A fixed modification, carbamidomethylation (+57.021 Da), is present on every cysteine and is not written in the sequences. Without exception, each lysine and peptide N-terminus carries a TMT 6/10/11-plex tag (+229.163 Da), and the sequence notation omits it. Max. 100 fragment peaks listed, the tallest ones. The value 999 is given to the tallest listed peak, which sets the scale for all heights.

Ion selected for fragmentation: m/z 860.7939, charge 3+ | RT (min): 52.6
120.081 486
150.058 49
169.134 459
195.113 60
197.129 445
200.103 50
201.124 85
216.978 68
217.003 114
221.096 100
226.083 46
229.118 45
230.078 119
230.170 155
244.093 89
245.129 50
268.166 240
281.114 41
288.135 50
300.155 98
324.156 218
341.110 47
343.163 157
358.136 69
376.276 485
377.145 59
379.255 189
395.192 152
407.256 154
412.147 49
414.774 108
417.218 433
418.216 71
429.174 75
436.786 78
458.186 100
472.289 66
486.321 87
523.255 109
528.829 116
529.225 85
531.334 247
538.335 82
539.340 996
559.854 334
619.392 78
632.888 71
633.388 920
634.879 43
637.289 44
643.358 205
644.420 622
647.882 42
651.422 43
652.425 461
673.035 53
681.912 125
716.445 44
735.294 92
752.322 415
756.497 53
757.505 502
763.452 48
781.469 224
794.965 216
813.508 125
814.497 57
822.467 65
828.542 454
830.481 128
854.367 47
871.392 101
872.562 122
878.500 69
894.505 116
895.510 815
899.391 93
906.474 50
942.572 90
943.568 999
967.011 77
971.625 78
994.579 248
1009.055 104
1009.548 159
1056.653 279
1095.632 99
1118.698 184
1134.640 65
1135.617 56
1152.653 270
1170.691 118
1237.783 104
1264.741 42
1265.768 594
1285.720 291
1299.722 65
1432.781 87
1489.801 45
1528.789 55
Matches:
  KAVDVFFPPEAQNDFPVAM (99%)
Modifications: only the fixed ones
Chemical formula: C115[13C]8H184N24[15N]2O32S
Calculated mass: 2579.3500 Da
Cleavages seen: 12 of 18
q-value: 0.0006
Protein match: Clathrin heavy chain 1 (Cltc, P11442)
Species: Rattus norvegicus
Peptide ends: one end was not made by the enzyme
Order not fixed by the main ion series: K1-D4, P9-E10, N13-D14, P16-V17
Matched peaks:
m/z 150.058: y1
m/z 221.096: y2
m/z 417.218: y4
m/z 872.562: b4
m/z 436.786: b4++
m/z 971.625: b5
m/z 486.321: b5++
m/z 1118.698: b6
m/z 559.854: b6++
m/z 1265.768: b7
m/z 633.388: b7++
m/z 681.912: b8++
m/z 794.965: b10++
m/z 830.481: b11++
m/z 894.505: b12++
m/z 1009.055: b14++
m/z 268.166: PVA internal
m/z 324.156: PPE internal
m/z 358.136: QND internal
m/z 377.145: NDF internal
m/z 395.192: PPEA internal
m/z 429.174: AQND internal
m/z 523.255: PPEAQ internal
m/z 120.081: Imm-F
m/z 230.170: whole tag
m/z 1009.548: b14++ isotope

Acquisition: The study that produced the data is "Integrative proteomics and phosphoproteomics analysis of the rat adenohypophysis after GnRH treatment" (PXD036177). The sample comes from Rattus norvegicus. Recorded for this sample: material: adenohypophysis; multiplexed conditions: negative control and GnRH (gonadorelin) treated. The proteins had been digested by trypsin. Acquisition details: instrument Q Exactive HF, fragmentation HCD.